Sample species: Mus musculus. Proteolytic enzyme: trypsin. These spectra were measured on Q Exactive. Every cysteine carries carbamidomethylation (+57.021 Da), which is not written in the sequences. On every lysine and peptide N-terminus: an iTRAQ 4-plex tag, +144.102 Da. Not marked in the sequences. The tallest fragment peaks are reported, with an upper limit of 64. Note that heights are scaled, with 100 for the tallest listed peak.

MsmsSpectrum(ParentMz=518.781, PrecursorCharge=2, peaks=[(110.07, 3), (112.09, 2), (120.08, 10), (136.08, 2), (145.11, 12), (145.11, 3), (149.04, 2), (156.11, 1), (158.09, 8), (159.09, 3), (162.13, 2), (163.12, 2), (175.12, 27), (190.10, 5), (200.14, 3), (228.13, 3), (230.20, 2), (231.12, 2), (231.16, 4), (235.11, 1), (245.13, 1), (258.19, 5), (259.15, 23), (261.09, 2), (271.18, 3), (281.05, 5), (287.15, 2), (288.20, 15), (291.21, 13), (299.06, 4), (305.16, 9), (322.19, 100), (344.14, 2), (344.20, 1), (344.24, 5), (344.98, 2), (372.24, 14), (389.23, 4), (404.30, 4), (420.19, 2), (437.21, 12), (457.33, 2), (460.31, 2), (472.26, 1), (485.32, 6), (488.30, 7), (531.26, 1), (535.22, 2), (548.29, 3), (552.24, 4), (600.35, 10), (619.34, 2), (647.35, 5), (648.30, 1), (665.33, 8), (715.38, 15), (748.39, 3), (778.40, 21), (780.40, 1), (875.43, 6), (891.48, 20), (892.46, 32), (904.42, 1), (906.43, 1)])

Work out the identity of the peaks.
112.09 = Imm-R-NH3, 120.08 = Imm-F, 145.11 = whole tag, 158.09 = y1-NH3, 175.12 = y1, 231.16 = a1, 259.15 = b1, 305.16 = y2-NH3, 322.19 = y2, 344.14 = int(LDD), 344.24 = a2, 372.24 = b2, 420.19 = y3-NH3, 437.21 = y3, 457.33 = a3, 485.32 = b3, 535.22 = y4-NH3, 552.24 = y4, 600.35 = b4, 648.30 = y5-NH3, 665.33 = y5, 715.38 = b5

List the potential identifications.
#1 NILDDFR - 0.99

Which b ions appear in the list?
b1, b2, b3, b4 and b5.